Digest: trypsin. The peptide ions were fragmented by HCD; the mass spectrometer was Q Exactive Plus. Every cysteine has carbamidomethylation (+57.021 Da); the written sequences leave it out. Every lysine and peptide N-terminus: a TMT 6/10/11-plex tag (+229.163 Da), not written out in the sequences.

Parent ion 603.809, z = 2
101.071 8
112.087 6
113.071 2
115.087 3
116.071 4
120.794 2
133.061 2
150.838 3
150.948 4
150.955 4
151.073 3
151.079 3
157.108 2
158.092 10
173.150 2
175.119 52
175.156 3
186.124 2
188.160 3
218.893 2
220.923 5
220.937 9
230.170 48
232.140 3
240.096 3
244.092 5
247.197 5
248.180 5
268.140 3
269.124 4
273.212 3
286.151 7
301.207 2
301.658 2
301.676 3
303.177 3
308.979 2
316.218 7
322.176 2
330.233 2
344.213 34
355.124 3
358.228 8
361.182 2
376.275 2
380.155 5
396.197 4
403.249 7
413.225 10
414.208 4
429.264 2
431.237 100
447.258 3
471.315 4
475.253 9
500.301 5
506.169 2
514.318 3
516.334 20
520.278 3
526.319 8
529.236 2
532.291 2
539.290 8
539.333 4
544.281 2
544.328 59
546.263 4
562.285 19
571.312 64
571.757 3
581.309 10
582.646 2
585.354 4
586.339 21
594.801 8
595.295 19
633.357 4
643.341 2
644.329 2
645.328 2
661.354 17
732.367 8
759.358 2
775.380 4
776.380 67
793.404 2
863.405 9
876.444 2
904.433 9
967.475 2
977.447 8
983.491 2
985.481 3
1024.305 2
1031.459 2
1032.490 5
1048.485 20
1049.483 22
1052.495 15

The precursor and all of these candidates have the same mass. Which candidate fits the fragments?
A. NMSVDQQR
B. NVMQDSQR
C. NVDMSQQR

Best fit: A

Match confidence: 99%
Assigned peaks:
- 175.119: y1
- 303.177: y2
- 431.237: y3
- 546.263: y4
- 645.328: y5
- 732.367: y6
- 863.405: y7
- 344.213: b1
- 475.253: b2
- 562.285: b3
- 661.354: b4
- 776.380: b5
- 904.433: b6
- 1032.490: b7
- 157.108: y1-H2O
- 158.092: y1-NH3
- 286.151: y2-NH3
- 413.225: y3-H2O
- 414.208: y3-NH3
- 529.236: y4-NH3
- 643.341: b4-H2O
- 644.329: b4-NH3
- 759.358: b5-NH3
- 316.218: a1
- 447.258: a2
- 633.357: a4
- 876.444: a6
- 594.801: precursor-H2O++
- 595.295: precursor-NH3++
- 244.092: DQ internal
- 101.071: Imm-Q
- 112.087: Imm-R-NH3
- 230.170: whole tag